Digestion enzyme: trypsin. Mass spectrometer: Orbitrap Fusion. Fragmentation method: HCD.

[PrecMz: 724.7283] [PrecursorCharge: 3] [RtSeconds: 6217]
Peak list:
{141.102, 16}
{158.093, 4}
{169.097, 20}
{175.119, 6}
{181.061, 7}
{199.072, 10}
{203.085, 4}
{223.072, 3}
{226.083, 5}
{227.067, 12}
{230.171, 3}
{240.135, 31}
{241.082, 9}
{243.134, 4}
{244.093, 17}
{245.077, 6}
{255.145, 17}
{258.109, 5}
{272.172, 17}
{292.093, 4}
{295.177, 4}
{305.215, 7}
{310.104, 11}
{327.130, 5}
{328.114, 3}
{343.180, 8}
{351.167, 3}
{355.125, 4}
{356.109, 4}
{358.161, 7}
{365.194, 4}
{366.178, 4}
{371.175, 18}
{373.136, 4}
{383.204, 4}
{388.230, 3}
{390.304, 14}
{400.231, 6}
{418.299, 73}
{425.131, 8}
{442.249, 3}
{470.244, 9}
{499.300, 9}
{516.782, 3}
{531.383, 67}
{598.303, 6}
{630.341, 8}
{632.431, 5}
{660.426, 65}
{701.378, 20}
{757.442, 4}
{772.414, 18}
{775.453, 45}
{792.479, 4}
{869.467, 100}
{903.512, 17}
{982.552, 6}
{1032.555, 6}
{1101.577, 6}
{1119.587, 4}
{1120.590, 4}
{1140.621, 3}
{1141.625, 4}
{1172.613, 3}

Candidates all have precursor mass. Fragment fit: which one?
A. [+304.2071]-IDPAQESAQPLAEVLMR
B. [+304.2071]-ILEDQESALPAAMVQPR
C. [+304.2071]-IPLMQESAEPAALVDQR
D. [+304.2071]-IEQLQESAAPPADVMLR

B, sequence [+304.2071]-ILEDQESALPAAMVQPR. Matched fragment ions of the b and y series: 2 for A, 17 for B, 3 for C and 2 for D.

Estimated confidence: confident, 99%
Peaks accounted for:
  175.119 y1
  272.172 y2
  400.231 y3
  499.300 y4
  630.341 y5
  701.378 y6
  772.414 y7
  869.467 y8
  982.552 y9
  1140.621 y11
  418.299 b1
  531.383 b2
  660.426 b3
  775.453 b4
  903.512 b5
  1032.555 b6
  1119.587 b7
  158.093 y1-NH3
  255.145 y2-NH3
  383.204 y3-NH3
  757.442 b4-H2O
  1101.577 b7-H2O
  1172.613 b8-H2O
  390.304 a1
  632.431 a3
  141.102 int. PA-CO
  169.097 int. PA
  203.085 int. AM
  227.067 int. ED-H2O
  240.135 int. PAA
  243.134 int. LE
  244.093 int. DQ
  245.077 int. ED
  258.109 int. QE
  355.125 int. EDQ-H2O
  358.161 int. LED
  371.175 int. PAAM
  373.136 int. EDQ
  470.244 int. PAAMV
  598.303 int. PAAMVQ
  305.215 intact tag
  1120.590 b7 isotope
  1141.625 y11 isotope